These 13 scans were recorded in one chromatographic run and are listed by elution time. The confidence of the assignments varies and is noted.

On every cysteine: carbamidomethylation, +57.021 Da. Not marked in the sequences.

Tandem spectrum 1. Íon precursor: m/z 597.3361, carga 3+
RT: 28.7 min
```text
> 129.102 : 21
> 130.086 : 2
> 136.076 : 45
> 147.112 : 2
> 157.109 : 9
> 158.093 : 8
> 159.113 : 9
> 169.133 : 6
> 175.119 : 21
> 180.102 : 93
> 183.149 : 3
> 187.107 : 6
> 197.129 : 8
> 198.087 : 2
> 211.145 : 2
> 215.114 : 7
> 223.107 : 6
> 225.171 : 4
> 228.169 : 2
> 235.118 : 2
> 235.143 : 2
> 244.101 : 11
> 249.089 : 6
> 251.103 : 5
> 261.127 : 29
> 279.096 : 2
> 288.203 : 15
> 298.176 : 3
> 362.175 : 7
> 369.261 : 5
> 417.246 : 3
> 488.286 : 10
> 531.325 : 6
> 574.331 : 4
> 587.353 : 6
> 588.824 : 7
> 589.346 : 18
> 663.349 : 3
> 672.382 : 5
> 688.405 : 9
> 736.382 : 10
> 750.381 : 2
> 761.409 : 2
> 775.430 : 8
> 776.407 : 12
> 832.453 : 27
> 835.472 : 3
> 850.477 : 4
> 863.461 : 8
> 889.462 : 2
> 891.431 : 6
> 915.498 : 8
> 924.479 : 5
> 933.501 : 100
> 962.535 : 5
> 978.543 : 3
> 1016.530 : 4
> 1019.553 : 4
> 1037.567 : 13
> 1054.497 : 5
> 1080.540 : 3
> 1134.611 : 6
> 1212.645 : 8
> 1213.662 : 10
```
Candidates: unknown
Several fragments fit a peptide of similar m/z: RLYTESLVGR, 2+, precursor 597.34. Ions: 175.119 y1; 531.325 y5; 663.349 b5; 750.381 b6; 863.461 b7; 924.479 y8; 962.535 b8; 1019.553 b9; 1037.567 y9

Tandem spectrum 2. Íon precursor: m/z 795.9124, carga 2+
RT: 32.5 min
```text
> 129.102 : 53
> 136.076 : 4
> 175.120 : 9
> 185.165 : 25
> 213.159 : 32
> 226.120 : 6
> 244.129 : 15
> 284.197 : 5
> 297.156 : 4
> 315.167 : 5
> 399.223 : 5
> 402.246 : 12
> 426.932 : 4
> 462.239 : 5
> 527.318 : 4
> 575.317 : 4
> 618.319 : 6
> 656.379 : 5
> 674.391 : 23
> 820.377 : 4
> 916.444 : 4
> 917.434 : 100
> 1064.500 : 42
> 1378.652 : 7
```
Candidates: {"VLADKFPSDTNVQR with an M+1 precursor": "80%"}
Fragment matches: 213.159 b2; 185.165 a2; 674.391 b6; 402.246 y3; 175.120 y1; 315.167 internal ADK; 656.379 b6-H2O; 284.197 b3; 399.223 b4; 916.444 y8; 527.318 b5

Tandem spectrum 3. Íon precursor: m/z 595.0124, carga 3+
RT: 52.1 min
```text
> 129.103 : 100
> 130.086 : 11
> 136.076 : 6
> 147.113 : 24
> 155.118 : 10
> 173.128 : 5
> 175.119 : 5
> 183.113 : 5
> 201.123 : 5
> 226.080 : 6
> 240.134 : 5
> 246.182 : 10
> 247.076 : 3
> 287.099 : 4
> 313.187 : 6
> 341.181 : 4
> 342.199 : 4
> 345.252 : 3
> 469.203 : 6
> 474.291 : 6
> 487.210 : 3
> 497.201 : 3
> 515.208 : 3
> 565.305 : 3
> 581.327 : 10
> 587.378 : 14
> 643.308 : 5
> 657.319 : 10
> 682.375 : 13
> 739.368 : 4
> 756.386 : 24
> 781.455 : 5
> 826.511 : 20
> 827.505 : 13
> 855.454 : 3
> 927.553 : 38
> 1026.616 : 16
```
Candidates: unassigned

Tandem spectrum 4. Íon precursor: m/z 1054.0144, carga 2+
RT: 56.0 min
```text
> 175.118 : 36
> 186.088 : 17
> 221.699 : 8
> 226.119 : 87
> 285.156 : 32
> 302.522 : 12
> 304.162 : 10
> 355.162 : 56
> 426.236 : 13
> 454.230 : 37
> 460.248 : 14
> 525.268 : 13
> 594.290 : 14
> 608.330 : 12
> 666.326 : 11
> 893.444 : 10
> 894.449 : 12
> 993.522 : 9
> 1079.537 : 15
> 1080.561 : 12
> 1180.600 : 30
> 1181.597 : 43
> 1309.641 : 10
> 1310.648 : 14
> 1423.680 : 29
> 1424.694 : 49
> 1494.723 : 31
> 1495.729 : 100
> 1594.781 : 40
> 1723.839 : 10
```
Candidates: none found
Several fragments fit a peptide of similar m/z: GTPQEVANETSVNTAFGVER, 2+, precursor 1053.51. Ions: 175.118 y1; 304.162 y2; 460.248 y4; 893.444 y8; 1180.600 y11; 1309.641 y12; 1423.680 y13; 1494.723 y14

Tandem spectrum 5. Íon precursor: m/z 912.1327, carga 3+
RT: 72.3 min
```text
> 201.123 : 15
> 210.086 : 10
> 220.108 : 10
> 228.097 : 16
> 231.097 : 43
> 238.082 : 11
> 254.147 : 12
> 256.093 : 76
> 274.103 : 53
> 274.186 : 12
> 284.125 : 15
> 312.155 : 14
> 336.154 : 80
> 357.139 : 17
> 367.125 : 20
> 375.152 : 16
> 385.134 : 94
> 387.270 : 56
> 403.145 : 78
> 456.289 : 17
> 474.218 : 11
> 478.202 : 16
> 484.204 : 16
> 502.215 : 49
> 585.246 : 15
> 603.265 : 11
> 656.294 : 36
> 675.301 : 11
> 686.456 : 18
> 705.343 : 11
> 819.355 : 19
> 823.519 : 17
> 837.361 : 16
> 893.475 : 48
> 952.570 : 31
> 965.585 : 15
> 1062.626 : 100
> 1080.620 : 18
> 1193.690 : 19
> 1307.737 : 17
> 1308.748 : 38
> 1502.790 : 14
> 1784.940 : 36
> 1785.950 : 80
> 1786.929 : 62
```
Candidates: no confident match

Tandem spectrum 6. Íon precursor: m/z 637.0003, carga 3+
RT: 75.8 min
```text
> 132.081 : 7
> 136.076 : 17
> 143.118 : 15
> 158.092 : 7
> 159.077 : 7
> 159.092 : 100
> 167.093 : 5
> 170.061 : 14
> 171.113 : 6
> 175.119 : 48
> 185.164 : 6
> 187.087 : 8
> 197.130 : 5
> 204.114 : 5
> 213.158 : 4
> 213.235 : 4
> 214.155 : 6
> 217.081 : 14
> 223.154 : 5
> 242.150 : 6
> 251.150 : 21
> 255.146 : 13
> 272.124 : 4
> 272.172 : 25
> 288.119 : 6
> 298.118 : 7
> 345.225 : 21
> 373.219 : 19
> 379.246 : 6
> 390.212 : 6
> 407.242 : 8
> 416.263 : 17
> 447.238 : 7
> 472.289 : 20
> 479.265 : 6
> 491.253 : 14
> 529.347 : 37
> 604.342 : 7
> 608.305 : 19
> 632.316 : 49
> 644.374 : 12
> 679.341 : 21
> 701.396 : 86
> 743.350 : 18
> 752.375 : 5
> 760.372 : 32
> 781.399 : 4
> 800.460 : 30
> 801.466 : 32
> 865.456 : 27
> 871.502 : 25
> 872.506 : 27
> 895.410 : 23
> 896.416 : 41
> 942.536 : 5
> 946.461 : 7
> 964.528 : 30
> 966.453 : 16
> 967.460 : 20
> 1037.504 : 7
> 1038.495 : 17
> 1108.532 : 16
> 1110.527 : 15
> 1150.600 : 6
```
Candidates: none found
Several fragments fit a peptide of similar m/z: HLIDEATDAAAVGDLAGLR, 3+, precursor 636.67. Ions: 175.119 y1; 251.150 b2; 345.225 y3; 416.263 y4; 529.347 y5; 608.305 b5; 644.374 y6; 679.341 b6; 701.396 y7; 800.460 y8; 871.502 y9; 895.410 b8; 942.536 y10; 966.453 b9; 1108.532 b11

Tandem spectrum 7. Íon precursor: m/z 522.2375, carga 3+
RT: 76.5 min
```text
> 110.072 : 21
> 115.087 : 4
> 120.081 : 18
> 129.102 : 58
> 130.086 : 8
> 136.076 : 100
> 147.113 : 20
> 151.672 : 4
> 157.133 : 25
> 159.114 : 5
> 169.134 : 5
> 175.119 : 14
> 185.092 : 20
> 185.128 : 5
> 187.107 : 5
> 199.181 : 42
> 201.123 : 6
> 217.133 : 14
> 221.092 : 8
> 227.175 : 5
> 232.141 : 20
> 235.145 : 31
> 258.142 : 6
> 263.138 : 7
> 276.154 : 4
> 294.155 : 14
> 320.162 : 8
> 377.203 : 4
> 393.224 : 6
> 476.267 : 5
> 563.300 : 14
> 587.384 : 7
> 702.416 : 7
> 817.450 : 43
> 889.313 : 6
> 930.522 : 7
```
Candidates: not identified

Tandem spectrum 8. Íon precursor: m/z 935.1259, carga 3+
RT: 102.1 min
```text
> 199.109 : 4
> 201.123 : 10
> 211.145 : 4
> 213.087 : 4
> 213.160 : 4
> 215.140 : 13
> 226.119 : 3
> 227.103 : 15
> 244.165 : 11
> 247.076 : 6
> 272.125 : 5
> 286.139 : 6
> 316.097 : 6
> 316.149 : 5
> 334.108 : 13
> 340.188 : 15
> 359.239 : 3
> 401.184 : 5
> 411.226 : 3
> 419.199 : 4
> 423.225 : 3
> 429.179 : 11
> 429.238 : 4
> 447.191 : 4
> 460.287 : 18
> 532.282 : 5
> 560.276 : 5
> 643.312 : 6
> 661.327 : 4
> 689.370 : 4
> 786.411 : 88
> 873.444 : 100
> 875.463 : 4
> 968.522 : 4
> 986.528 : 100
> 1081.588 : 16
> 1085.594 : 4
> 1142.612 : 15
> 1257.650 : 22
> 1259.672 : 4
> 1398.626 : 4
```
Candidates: no confident match

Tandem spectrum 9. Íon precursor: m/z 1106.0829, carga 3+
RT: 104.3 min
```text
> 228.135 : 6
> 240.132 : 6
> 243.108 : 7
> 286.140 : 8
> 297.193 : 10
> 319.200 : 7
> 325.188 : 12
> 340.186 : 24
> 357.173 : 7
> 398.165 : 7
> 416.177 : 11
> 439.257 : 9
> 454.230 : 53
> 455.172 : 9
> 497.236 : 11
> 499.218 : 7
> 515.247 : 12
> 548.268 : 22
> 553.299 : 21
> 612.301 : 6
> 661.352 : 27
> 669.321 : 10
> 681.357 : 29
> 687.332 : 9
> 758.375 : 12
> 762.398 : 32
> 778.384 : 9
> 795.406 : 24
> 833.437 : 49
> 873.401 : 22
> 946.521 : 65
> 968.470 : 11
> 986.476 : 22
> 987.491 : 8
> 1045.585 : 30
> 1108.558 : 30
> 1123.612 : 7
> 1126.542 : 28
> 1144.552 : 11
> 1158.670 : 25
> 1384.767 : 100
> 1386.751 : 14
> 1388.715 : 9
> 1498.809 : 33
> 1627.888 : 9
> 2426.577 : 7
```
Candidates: none found

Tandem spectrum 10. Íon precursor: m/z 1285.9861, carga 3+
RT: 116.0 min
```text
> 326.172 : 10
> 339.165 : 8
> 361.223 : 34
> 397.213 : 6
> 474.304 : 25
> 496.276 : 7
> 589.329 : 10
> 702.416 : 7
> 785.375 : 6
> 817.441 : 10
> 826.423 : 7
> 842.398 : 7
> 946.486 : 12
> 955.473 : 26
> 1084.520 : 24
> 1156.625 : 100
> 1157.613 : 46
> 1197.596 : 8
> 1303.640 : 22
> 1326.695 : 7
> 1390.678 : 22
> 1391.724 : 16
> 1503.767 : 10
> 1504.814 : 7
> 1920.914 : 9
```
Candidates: unassigned

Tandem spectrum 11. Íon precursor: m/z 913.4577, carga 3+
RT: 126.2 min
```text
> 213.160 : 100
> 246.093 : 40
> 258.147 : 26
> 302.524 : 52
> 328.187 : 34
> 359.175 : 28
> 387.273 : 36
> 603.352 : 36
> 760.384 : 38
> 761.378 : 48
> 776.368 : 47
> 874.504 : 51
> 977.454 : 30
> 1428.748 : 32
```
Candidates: {"VLDSWLAENGLPAEESAPVSAPASTAR": "60%"}
Fragment matches: 213.160 b2; 760.384 y8; 328.187 b3; 258.147 internal VSA

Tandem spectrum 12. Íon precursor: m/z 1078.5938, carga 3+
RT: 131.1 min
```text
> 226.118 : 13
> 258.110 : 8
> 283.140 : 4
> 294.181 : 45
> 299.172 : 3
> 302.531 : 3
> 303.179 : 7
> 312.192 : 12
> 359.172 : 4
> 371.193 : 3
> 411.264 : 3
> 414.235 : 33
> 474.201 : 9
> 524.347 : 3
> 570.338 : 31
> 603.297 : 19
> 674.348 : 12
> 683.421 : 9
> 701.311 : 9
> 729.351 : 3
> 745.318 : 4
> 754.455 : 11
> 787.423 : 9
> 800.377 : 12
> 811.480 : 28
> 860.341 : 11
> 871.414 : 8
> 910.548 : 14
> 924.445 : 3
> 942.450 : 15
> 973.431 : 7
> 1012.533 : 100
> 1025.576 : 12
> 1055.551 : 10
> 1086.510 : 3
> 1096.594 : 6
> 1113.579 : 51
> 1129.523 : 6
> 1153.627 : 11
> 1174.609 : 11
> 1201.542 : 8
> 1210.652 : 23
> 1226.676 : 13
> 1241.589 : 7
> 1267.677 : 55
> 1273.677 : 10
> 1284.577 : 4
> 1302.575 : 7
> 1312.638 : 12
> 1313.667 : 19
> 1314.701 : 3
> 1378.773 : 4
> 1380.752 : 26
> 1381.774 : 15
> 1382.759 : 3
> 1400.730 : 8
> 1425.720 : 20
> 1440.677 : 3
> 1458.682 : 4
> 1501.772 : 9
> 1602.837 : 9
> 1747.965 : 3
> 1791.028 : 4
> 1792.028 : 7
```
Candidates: no peptide assigned

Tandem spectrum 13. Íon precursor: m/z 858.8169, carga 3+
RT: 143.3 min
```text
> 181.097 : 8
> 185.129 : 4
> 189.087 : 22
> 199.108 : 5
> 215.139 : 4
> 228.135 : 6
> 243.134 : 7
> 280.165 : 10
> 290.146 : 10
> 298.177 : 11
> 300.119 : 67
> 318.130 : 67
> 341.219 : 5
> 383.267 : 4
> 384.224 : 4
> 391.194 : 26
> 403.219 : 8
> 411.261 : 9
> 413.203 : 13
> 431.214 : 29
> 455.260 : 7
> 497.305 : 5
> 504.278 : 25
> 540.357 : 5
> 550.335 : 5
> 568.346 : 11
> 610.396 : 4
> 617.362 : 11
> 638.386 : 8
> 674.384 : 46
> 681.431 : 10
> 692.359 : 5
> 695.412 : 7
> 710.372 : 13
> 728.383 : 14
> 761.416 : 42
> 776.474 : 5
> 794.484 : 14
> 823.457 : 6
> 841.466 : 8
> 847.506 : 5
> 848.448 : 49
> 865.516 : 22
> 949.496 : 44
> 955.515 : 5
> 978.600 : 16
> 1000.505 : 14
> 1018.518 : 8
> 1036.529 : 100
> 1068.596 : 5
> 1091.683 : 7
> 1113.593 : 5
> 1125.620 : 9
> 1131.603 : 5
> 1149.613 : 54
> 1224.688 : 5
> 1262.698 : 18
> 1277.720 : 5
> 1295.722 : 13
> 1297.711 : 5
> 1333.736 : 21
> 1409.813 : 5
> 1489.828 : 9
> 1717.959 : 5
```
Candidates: unidentified

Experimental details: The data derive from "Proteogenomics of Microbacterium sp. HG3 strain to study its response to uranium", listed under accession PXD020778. Source organism: Microbacterium sp. The digesting enzyme was trypsin. Instrument for these spectra: Q Exactive HF.